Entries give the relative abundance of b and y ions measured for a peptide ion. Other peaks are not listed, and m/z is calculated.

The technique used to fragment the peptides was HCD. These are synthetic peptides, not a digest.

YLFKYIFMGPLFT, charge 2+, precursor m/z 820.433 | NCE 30
(120.066, 16) y1
(267.134, 63) y2
(277.155, 47) b2
(424.223, 21) b3
(477.271, 25) y4
(534.292, 21) y5
(552.318, 19) b4
(582.302, 16) b9^2
(630.828, 6) b10^2
(715.381, 26) b5
(828.465, 29) b6
(975.534, 27) b7
(1106.574, 32) b8
(1163.596, 100) b9
(1363.712, 6) y11
(1373.733, 22) b11

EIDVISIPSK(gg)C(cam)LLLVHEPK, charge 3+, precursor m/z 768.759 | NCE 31
(147.113, 2) y1
(187.108, 4) y3^2
(243.134, 6) b2
(244.166, 11) y2
(358.161, 14) b3
(373.208, 3) y3
(457.229, 9) b4
(510.267, 8) y4
(570.313, 2) b5
(609.336, 7) y5
(657.345, 1) b6
(675.882, 2) y10^2
(719.398, 2) y11^2
(722.420, 6) y6
(767.924, 100) y12^2
(824.466, 14) y13^2
(835.504, 4) y7
(867.982, 20) y14^2
(924.524, 19) y15^2
(948.588, 3) y8
(974.058, 3) y16^2
(1031.572, 9) y17^2
(1108.618, 5) y9
(1437.788, 2) y11
(1534.841, 9) y12

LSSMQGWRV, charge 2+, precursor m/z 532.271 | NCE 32
(118.086, 30) y1
(201.123, 26) b2
(274.187, 11) y2
(288.155, 11) b3
(323.177, 4) y5^2
(388.697, 5) y6^2
(419.196, 1) b4
(460.267, 9) y3
(517.288, 78) y4
(645.347, 74) y5
(776.387, 37) y6
(863.419, 100) y7
(950.451, 87) y8